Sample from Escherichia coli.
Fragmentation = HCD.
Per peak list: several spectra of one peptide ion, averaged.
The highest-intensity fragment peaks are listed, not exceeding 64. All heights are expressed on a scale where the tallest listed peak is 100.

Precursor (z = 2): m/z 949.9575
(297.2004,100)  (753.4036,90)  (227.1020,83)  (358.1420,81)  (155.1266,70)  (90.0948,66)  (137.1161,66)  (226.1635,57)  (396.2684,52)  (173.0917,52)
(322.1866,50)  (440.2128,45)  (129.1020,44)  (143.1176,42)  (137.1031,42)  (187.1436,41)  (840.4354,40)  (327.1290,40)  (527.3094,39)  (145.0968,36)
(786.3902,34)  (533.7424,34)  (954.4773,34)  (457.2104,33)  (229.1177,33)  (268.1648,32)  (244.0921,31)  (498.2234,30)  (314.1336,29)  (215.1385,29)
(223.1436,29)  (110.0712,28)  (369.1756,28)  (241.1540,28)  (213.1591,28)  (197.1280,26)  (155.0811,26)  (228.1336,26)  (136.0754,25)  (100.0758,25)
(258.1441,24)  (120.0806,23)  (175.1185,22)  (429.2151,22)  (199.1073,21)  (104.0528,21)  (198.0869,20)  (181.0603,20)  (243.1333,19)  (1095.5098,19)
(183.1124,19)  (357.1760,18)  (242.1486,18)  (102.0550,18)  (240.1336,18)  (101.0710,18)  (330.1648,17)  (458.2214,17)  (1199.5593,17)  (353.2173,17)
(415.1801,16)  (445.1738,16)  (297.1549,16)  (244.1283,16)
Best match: ATIDGLENMNSPEMVAAK(+8.01) (prob. 99%)
Modified residues: a heavy SILAC label on K18 | Molecular formula: C72[13C]6H131N19[15N]2O29S2 | Cleavages seen: 11 of 17 | Organism: Escherichia coli | Residues whose order the peaks leave open: A1-T2, I3-G5, L6-E7, N8-M9, P12-E13
Annotated peaks: 102.0550 imm E, 104.0528 imm M, 137.1161 y(1)-H2O+, 145.0968 a(2)+, 155.0811 b(2)-H2O+, 155.1266 y(1)+, 173.0917 b(2)+, 226.1635 y(2)+, 242.1486 int(VAA), 268.1648 b(3)-H2O+, 297.2004 y(3)+, 314.1336 int(SPE), 330.1648 int(TID), 357.1760 int(LEN), 358.1420 int(PEM), 396.2684 y(4)+, 415.1801 int(DGLE), 440.2128 b(5)-H2O+, 445.1738 int(SPEM), 457.2104 int(PEMV), 458.2214 b(5)+, 527.3094 y(5)+, 753.4036 y(7)+, 840.4354 y(8)+, 954.4773 y(9)+, 1199.5593 y(11)+